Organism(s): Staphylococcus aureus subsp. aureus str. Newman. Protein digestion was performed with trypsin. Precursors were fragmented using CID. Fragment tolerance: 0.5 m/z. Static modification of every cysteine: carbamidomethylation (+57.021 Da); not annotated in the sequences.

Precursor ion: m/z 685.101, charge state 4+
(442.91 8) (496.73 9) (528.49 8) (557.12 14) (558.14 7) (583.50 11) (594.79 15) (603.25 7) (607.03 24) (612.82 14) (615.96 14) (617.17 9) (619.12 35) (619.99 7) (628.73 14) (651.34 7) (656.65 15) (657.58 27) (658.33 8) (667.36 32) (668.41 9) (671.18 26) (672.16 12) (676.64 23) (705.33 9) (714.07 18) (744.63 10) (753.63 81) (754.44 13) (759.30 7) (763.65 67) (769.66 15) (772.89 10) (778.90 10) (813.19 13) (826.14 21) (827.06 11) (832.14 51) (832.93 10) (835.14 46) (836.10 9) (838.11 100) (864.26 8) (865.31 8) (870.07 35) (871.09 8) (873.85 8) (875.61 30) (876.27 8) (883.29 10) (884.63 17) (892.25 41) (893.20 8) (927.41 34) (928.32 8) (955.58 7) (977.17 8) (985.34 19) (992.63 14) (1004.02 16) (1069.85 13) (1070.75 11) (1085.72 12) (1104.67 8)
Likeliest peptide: LLDKGEIDANYFQHTPYLNTEKK
Confidence: 0.99
Modifications: none
Elemental formula: C124H189N31O39
Matched intensity: 38%
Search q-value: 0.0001
Protein's organism: Staphylococcus aureus
Neutral mass: 2736.375 Da
Order taken from the database: D3-E6, F12-T15, P16-K23
Fragment assignments:
m/z 992.63: y8
m/z 753.63: y12^2+
m/z 835.14: y13^2+
m/z 892.25: y14^2+
m/z 927.41: y15^2+
m/z 619.12: y15^3+
m/z 985.34: y16^2+
m/z 838.11: y21^3+
m/z 656.65: b6
m/z 769.66: b7
m/z 884.63: b8
m/z 442.91: b8^2+
m/z 955.58: b9
m/z 1069.85: b10
m/z 873.85: b15^2+